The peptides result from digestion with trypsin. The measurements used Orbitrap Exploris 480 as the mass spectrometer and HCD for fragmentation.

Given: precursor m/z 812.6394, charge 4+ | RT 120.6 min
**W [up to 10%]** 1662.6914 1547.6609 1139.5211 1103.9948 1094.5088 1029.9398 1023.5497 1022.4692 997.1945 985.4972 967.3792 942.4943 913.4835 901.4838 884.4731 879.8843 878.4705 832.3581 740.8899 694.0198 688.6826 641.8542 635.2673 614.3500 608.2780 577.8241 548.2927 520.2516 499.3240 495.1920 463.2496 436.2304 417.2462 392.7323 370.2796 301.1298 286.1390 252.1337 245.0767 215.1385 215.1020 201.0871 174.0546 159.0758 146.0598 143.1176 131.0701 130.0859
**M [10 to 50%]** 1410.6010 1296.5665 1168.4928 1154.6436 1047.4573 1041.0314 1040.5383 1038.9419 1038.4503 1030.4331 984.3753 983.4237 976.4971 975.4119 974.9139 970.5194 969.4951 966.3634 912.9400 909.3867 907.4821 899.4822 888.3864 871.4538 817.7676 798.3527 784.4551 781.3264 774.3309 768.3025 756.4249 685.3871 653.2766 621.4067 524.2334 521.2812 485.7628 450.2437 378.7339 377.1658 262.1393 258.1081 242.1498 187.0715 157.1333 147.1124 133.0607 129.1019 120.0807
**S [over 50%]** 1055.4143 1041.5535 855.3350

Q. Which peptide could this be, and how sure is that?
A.
* KKIEDAVDAAIQW(kyn)LDHNQLAESDEFDDK 90%

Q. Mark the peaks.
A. 120.0807 imm F, 129.1019 b2^2, 130.0859 y1-17, 147.1124 y1, 159.0758 internal DA-28, 187.0715 internal DA, 201.0871 internal AE, 215.1020 internal VD, 242.1498 internal IQ, 245.0767 internal ED, 258.1081 internal DAA, 262.1393 y2, 286.1390 internal DAV, 370.2796 b3, 377.1658 y3, 392.7323 b7^2, 450.2437 b8^2, 485.7628 b9^2, 495.1920 internal DHNQ, 499.3240 b4, 521.2812 b10^2, 524.2334 y4, 577.8241 b11^2, 614.3500 b5, 635.2673 y5-18, 641.8542 b12^2, 653.2766 y5, 685.3871 b6, 694.0198 b18^3, 768.3025 y6, 774.3309 y13^2, 784.4551 b7, 855.3350 y7, 888.3864 y15^2, 899.4822 b8, 966.3634 y8-18, 970.5194 b9, 974.9139 y16-17^2, 975.4119 y16-17^2 13C, 976.4971 b17^2, 983.4237 y16^2, 984.3753 y8, 1023.5497 b10-18, 1038.4503 y17-18^2, 1038.9419 y17-17^2, 1041.5535 b10, 1047.4573 y17^2, 1055.4143 y9, 1103.9948 y18^2, 1139.5211 y19^2, 1154.6436 b11, 1168.4928 y10, 1296.5665 y11, 1410.6010 y12, 1547.6609 y13, 1662.6914 y14

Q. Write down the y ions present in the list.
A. y1, y2, y3, y4, y5, y6, y7, y8, y9, y10, y11, y12, y13, y14, y15, y16, y17, y18 and y19.

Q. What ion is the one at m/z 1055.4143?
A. The ion observed at m/z 1055.4143 is y9. It represents the last 9 residues (AESDEFDDK), charge 1+.